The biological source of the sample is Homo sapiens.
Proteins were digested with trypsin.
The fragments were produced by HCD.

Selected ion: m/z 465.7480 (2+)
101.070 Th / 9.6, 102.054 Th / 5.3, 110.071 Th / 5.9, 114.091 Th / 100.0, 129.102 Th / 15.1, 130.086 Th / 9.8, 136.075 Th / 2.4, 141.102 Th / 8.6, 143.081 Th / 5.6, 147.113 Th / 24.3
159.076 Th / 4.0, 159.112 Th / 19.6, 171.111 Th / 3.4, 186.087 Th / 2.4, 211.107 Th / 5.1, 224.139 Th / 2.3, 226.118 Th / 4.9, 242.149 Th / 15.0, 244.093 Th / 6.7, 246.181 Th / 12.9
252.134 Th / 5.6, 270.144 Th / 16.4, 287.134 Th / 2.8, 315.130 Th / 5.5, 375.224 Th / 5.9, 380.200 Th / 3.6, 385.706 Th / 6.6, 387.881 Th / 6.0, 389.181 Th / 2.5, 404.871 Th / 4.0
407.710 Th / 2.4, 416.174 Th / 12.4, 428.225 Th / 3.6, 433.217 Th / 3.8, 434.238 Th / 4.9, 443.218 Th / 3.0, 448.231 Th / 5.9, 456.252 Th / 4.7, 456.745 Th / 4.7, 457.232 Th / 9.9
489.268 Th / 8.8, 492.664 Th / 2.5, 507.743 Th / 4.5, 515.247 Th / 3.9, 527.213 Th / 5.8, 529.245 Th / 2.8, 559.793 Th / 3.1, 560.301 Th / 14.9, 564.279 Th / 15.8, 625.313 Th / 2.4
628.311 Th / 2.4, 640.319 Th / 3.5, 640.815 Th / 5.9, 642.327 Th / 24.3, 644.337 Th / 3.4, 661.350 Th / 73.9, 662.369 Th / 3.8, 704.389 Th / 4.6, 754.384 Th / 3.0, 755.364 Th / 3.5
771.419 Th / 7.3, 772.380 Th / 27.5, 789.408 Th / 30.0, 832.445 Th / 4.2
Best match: (ac)-VQTANEVK
Confidence: 0.99
Calculated mass: 929.4818 Da
Precursor error: -0.4 ppm
Matched intensity: 66%
Bond coverage: 7 of 7
From protein: Kinesin-1 heavy chain (KIF5B, P33176)
Organism: Homo sapiens
Precursor neutral mass: 929.481 Da
Peak identities:
- Q immonium, 101.070
- E immonium, 102.054
- a1, 114.091
- y1-H2O, 129.102
- y1-NH3, 130.086
- y1, 147.113
- int. AN, 186.087
- a2, 242.149
- int. NE, 244.093
- y2, 246.181
- b2-H2O, 252.134
- b2, 270.144
- int. TAN, 287.134
- int. ANE, 315.130
- y3, 375.224
- int. TANE, 416.174
- prec-H2O(2+), 456.745
- prec-NH3(2+), 457.232
- y4, 489.268
- y5, 560.301
- y6, 661.350
- y7-NH3, 772.380
- y7, 789.408